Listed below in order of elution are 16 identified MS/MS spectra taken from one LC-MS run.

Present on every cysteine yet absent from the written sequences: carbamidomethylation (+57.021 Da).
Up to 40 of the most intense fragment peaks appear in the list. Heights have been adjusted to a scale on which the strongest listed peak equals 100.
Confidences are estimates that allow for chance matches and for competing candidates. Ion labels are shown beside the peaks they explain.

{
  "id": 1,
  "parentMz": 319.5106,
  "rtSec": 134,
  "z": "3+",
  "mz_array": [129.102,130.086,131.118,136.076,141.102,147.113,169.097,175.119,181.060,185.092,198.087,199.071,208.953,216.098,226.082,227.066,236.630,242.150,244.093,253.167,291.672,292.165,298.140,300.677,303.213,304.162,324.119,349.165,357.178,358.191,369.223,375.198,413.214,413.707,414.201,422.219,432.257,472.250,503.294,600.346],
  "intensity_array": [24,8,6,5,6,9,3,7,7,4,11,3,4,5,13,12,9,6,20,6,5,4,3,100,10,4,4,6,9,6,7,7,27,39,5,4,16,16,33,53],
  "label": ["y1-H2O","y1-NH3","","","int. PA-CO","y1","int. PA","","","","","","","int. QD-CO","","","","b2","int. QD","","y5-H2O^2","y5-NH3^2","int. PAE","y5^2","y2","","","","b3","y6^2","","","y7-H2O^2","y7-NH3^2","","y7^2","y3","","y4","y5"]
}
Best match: IQDPAERK
Match probability: 99%

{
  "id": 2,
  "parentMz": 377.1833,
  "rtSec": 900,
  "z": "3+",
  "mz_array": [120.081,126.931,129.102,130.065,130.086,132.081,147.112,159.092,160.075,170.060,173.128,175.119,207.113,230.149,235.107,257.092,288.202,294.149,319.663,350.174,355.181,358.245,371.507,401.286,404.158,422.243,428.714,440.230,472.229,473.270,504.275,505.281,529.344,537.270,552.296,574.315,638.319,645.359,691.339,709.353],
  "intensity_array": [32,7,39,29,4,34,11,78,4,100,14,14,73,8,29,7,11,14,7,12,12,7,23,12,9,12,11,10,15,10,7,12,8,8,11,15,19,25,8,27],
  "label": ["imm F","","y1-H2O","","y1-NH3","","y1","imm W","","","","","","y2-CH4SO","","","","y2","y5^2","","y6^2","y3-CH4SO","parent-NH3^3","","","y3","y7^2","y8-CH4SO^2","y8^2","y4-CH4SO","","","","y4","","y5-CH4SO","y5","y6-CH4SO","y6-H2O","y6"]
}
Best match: WSFATDKM(ox)K
Match probability: 99%

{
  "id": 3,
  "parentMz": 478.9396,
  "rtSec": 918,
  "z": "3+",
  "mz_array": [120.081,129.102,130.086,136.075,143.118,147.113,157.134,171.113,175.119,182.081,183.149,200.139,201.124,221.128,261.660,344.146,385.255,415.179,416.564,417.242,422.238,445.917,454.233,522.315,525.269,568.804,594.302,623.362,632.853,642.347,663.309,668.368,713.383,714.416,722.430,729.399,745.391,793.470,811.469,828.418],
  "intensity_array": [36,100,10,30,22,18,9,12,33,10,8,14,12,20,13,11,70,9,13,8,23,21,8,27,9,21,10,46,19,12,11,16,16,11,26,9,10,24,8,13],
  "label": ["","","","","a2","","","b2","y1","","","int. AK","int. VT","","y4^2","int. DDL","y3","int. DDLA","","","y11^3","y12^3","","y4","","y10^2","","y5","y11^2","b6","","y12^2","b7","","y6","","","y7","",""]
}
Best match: VAKDDLAVTHPIR
Match probability: 99%

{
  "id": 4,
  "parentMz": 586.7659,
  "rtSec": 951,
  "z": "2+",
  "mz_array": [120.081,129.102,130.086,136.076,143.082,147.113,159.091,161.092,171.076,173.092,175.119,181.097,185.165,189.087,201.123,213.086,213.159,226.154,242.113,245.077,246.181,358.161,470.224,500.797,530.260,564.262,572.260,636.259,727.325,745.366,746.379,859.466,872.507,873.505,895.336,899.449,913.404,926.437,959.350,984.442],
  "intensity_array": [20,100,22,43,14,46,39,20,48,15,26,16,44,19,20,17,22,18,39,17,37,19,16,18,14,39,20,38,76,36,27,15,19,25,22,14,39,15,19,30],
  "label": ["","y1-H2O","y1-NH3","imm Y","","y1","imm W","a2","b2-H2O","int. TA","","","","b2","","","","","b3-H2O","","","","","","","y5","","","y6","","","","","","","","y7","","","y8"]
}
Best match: STAWYTDNSK
Match probability: 99%

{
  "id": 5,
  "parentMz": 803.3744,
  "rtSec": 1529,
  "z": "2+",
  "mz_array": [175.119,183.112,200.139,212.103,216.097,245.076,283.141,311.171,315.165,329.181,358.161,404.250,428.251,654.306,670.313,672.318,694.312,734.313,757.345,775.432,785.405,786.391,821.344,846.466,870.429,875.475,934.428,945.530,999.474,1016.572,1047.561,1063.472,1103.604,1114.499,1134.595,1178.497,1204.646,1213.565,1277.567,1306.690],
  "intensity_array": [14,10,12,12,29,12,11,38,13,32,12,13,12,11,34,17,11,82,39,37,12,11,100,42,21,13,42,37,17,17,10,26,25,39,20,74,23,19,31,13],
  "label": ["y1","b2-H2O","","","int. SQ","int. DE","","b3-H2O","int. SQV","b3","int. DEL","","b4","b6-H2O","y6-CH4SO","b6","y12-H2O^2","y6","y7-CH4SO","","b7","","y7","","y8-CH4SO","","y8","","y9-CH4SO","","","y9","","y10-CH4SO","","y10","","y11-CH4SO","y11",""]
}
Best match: ISQVDELSPEM(ox)GER
Match probability: 99%
Probably co-isolated: GATATTSAVAGSAGVGSLK, 2+, precursor 803.43. Ions: 404.250 -> y4, 775.432 -> y9, 846.466 -> y10, 945.530 -> y11, 1016.572 -> y12, 1103.604 -> y13, 1204.646 -> y14

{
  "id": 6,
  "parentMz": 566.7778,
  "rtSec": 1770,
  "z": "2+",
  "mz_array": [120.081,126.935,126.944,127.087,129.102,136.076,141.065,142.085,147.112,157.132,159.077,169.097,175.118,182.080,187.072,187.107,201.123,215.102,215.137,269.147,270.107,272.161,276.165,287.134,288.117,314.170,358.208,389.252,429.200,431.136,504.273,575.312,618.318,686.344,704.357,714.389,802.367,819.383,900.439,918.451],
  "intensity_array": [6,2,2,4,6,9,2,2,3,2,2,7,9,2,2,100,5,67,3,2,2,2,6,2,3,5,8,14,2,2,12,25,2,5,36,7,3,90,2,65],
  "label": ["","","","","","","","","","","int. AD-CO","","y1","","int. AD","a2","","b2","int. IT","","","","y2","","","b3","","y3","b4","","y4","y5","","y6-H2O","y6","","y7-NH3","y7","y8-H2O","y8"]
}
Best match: DVVDEADITR
Match probability: 99%

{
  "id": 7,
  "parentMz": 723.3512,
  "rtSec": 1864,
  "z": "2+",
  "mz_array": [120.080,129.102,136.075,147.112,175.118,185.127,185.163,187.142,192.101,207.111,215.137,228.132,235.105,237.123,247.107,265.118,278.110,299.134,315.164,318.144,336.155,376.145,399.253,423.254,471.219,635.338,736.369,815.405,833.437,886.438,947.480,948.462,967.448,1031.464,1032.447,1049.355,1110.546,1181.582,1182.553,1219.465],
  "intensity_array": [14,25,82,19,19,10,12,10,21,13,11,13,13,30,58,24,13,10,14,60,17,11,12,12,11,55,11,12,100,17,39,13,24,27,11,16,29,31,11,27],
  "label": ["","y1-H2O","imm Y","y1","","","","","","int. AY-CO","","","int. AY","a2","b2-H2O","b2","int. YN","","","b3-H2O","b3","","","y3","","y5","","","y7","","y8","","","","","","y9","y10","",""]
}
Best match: YTAYNPTPDYIK
Match probability: 99%

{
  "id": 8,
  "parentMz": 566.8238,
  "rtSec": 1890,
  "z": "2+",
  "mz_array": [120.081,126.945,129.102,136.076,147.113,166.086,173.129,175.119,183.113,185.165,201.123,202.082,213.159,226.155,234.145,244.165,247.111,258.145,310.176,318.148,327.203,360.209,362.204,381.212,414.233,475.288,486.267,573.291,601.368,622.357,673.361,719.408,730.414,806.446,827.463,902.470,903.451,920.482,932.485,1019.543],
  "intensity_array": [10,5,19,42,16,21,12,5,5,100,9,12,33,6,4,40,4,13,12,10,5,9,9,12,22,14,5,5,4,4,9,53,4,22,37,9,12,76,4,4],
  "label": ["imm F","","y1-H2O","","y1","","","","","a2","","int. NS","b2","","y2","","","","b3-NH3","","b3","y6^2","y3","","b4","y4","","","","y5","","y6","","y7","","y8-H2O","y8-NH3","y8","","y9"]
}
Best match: LVNSPFLQSK
Match probability: 99%

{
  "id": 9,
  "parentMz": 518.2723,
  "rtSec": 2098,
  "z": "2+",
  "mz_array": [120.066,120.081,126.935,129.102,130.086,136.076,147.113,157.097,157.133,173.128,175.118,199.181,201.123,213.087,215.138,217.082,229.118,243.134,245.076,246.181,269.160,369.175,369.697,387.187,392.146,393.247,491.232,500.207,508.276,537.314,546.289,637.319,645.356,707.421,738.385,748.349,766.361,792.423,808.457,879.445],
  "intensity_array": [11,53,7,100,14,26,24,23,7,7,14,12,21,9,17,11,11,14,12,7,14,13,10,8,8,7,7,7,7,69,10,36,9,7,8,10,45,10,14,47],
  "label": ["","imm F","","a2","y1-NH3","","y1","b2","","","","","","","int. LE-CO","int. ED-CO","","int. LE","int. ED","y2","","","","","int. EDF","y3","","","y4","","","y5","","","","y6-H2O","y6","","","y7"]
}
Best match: GVLEEDFVK
Match probability: 99%

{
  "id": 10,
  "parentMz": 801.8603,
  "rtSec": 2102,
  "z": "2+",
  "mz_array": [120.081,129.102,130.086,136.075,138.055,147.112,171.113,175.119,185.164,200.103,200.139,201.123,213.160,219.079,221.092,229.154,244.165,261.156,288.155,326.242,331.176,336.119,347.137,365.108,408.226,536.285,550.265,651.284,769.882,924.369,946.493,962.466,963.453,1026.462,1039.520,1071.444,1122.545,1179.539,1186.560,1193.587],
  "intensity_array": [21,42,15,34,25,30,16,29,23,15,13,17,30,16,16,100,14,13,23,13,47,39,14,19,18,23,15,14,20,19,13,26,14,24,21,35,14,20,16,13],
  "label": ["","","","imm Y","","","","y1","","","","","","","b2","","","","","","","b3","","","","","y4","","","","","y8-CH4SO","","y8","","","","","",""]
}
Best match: GYDLQTM(ox)EVDLM(ox)R
Match probability: 90%

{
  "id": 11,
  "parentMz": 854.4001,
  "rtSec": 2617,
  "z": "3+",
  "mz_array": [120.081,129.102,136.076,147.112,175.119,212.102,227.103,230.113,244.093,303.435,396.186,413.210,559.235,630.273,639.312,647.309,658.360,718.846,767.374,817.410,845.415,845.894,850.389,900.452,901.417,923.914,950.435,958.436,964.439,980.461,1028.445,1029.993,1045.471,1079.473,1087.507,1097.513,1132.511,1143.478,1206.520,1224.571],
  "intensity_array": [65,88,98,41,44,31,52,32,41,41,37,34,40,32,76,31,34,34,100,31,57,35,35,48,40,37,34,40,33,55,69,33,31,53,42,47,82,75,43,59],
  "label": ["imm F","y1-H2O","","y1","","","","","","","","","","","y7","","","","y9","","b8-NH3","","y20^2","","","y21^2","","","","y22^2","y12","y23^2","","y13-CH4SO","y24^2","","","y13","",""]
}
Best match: ASTQDVLFKGGAGSVDGGM(ox)GAGSFGGSK
Match probability: 90%

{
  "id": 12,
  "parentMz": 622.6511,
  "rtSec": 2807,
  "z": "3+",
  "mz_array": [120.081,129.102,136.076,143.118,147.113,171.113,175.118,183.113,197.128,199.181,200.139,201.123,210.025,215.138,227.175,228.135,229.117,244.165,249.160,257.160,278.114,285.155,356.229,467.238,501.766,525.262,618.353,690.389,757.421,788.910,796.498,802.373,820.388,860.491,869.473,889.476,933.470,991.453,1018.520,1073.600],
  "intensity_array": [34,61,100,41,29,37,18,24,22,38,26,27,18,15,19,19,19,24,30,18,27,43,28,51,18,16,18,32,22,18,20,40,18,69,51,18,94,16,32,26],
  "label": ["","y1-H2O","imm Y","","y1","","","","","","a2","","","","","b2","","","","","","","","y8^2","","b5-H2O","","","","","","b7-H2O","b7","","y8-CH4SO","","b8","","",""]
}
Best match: QVSDIYNIPGM(ox)EDKLK
Match probability: 90%

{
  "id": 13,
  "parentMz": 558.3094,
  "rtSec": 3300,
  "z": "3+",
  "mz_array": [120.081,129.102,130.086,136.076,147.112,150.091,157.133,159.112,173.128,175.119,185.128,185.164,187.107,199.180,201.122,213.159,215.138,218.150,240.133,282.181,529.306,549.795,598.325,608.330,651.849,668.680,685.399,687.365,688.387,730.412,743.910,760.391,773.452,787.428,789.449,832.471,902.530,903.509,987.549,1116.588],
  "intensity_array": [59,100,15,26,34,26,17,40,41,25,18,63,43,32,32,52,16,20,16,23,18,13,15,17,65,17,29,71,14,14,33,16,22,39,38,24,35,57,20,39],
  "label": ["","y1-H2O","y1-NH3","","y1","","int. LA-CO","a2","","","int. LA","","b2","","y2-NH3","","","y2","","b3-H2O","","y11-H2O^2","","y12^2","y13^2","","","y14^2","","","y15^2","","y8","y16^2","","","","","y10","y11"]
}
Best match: VSLASVEDVDKAVAAAK
Match probability: 99%

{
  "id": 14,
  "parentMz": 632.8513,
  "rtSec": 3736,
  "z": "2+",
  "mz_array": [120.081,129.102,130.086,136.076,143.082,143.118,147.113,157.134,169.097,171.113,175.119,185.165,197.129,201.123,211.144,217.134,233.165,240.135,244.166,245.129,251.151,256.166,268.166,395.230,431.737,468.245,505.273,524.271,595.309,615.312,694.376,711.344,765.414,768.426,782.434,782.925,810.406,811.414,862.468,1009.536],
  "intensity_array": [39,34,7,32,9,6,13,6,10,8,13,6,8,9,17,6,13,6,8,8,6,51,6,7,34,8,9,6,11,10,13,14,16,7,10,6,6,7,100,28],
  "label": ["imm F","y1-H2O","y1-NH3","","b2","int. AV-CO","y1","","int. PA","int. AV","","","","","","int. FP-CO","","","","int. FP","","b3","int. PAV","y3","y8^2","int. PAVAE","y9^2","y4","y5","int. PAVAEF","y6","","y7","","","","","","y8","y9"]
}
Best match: AAIFPAVAEFTK
Match probability: 99%

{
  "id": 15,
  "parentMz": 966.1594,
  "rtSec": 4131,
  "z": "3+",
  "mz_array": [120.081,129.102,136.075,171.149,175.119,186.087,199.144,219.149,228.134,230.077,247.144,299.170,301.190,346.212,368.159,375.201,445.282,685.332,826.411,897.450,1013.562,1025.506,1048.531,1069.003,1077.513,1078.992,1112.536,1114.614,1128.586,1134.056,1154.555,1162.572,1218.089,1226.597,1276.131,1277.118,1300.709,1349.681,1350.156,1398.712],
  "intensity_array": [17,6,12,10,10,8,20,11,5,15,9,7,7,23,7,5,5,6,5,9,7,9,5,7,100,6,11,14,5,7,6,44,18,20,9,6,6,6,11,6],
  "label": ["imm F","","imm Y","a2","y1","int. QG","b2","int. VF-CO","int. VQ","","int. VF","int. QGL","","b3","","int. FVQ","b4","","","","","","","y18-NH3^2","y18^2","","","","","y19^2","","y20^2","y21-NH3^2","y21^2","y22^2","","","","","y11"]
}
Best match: VVFVQGLPQNATEDTVLNYFENSRR
Match probability: 90%

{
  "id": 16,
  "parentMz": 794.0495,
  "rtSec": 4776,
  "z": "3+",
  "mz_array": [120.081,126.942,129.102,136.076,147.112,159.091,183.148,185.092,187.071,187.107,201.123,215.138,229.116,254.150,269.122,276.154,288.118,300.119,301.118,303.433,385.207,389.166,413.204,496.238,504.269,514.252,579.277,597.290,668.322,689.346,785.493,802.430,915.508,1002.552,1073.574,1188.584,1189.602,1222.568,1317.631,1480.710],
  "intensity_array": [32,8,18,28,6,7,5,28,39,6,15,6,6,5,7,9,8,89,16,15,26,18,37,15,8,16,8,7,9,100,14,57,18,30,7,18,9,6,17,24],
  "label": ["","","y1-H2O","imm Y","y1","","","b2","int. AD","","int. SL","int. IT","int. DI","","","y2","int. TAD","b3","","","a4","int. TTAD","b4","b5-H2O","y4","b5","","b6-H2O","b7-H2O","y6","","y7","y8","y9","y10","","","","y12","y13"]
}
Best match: (ac)-AADITTADVYEDASLIGQDIEK
Match probability: 99%

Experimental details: The peptides come from proteins digested with trypsin. The peptide ions were fragmented by HCD.